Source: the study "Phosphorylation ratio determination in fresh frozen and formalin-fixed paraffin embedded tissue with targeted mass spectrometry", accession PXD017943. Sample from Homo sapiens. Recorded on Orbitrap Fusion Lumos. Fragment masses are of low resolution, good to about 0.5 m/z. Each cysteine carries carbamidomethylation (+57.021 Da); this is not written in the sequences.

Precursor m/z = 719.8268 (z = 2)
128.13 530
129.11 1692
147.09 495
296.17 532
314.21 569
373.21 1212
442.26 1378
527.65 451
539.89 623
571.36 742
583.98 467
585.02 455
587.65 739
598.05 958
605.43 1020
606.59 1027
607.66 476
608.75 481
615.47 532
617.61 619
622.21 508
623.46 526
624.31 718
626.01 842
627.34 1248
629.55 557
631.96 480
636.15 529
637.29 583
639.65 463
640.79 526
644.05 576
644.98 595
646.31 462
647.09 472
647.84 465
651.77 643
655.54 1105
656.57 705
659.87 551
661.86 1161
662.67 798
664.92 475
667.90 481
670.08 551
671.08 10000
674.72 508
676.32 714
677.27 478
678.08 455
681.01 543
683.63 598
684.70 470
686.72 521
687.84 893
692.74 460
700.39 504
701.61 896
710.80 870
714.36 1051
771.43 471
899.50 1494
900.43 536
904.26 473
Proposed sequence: SPEKEEAKS[Phospho]PEK (confidence 95%)
Modified residues: phosphorylation on S9
Elemental formula: C57H96N15O26P
Calculated monoisotopic mass: 1437.6389 Da
Explained intensity: 43%
Backbone bonds with an ion: 7 of 11
Protein match: Neurofilament heavy polypeptide (NEFH, P12036)
Protein positions: 654-665
Order taken from the database: P2-E3, K4-E5, K8-S9, P10-E11
What each peak is:
| m/z | ion |
|---|---|
| 129.11 | y1-H2O |
| 147.09 | y1 |
| 296.17 | b3-H2O |
| 314.21 | b3 |
| 373.21 | y3 |
| 442.26 | b4 or y4-H3PO4 |
| 571.36 | b5 |
| 598.05 | b11-H3PO4^2 |
| 627.34 | y11-H3PO4^2 |
| 671.08 | parent-H3PO4^2 |
| 676.32 | y11^2 |
| 700.39 | b6 |
| 710.80 | parent-H2O^2 |
| 771.43 | b7 |
| 899.50 | b8 or y8-H3PO4 |